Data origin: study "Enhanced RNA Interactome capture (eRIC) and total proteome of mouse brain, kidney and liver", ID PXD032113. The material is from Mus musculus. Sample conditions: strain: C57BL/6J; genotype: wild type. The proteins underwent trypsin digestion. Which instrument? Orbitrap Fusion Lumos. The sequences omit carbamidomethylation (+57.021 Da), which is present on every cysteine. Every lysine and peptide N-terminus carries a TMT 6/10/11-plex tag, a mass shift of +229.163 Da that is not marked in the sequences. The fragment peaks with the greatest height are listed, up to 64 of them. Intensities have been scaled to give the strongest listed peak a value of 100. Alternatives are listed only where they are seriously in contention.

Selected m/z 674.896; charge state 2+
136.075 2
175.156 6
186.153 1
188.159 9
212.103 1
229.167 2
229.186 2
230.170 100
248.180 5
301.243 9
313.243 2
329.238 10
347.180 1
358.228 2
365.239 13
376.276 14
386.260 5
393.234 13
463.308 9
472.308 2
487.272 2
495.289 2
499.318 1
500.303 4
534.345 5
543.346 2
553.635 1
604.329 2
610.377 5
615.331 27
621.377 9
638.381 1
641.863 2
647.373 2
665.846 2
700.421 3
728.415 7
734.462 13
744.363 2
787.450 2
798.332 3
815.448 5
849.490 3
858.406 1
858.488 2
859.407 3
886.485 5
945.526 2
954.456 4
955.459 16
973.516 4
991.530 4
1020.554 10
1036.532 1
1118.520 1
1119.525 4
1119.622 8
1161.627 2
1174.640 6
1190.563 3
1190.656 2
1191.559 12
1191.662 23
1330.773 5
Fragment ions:
y1 +K	376.276
y2 +S	463.308
y3 +A	534.345
y4 +S	621.377
y5 +L	734.462
y6 +D	849.490
y8 +GN	1020.554
b1 +V	329.238
b2 +G	386.260
b3 +N	500.303
b4 +D	615.331
b5 +L	728.415
b6 +S	815.448
b7 +A	886.485
b8 +S	973.516
y7-H2O	945.526
a1	301.243
a3	472.308
a5	700.421
a6	787.450
a7	858.488
intact tag	230.170
Candidate peptides:
  VGNDLSASK 99%
Modified residues: only the fixed ones | Formula: C52[13C]8H103N13[15N]2O19 | Calculated monoisotopic mass: 1347.7764 Da | Protein: Interferon-induced very large GTPase 1 (Gvin1, Q80SU7) | Residues: 1063-1071 | Order not shown by the fragments: none